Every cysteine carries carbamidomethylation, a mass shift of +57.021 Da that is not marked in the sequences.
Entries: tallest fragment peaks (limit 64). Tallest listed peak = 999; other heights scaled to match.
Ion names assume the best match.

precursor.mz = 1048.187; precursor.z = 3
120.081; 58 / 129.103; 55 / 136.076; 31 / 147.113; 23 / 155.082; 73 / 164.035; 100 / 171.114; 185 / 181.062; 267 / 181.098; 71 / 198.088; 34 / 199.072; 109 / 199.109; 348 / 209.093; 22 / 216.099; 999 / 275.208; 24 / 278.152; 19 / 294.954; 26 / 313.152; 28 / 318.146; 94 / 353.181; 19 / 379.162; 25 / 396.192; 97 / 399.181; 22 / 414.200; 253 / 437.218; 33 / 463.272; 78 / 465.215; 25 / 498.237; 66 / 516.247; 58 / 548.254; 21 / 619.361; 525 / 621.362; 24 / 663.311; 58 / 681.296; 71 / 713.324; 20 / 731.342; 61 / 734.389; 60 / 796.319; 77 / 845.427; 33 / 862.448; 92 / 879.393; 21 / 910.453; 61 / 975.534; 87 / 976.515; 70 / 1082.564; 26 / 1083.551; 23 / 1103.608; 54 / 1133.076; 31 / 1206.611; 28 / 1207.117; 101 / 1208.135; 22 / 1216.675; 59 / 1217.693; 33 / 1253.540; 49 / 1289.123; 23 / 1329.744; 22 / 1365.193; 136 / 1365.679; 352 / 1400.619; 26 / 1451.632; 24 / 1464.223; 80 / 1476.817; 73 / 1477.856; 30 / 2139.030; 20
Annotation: 120.081 imm. F | 129.103 y1-18 | 136.076 imm. Y | 147.113 y1 | 155.082 internal PG | 171.114 internal PT-28 | 181.098 internal PT-18 | 198.088 b2-18 | 199.072 b2-17 | 199.109 internal PT | 216.099 b2 | 275.208 y2 | 313.152 b3 | 318.146 internal PGY | 353.181 internal PTPG | 396.192 b4-18 | 414.200 b4 | 463.272 y4 | 465.215 internal PGYF | 516.247 internal PTPGY | 619.361 y6 | 713.324 b7-18 | 731.342 b7 | 734.389 y7 | 845.427 y8-17 | 862.448 y8 | 975.534 y9 | 1082.564 y19^2+ | 1133.076 y20^2+ | 1206.611 y21^2+ | 1216.675 y11 | 1329.744 y12 | 1365.193 y24^2+ | 1464.223 y26^2+ | 1476.817 y13
Best match: SQPTPGYFTDDQTLDFLLQIQDGVGMKK
Assignment confidence: almost certain
Formula: C140H216N34O46S
Monoisotopic mass: 3141.5329 Da
Source protein: Protein FAM234B (FAM234B, A2RU67)
Location: 429-456
Measured neutral mass: 3141.539 Da
Order not fixed by the main ion series: S1-Q2, P5-Y7, D10-D15, L18-Q19, G23-V24, G25-M26

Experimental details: Taxonomy: Homo sapiens. The protease here was trypsin. Tandem mass spectra were obtained by HCD.